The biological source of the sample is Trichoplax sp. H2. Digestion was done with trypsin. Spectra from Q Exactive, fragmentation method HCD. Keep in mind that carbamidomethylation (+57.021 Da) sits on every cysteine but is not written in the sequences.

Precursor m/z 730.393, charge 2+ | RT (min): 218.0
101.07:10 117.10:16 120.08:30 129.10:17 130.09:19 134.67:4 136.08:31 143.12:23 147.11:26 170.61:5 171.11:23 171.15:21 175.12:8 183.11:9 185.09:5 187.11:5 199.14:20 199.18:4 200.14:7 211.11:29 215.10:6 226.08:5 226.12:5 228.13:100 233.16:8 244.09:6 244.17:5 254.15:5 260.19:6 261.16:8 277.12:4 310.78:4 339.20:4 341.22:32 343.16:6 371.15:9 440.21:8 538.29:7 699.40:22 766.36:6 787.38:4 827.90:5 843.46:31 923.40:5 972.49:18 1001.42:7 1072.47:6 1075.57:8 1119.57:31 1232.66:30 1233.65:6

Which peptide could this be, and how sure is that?
VQLFEGSPQDVIK - 99%

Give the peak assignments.
immonium Q 101.07, immonium F 120.08, y1-H2O+ 129.10, y1-NH3+ 130.09, y1+ 147.11, int SP 185.09, int DV-CO 187.11, a2+ 200.14, b2-NH3+ 211.11, int DV 215.10, int PQ 226.12, b2+ 228.13, int LF-CO 233.16, int QD 244.09, y2+ 260.19, int LF 261.16, int FE 277.12, b3+ 341.22, int QDV 343.16, int EGSP 371.15, int PQDV 440.21, y6+ 699.40, y8+ 843.46, y9+ 972.49, y10+ 1119.57, y11+ 1232.66

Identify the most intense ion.
You are looking at b2+ at m/z 228.13, which corresponds to the first 2 residues (VQ), charge 1+.

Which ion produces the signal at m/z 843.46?
m/z 843.46: y8+, the last 8 residues (GSPQDVIK), charge 1+.

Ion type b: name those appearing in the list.
b2 and b3.

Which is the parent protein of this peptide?
Pre-mRNA-splicing factor SYF1 (TRIADDRAFT_21689, B3RP50, Trichoplax adhaerens), residues 350 to 362.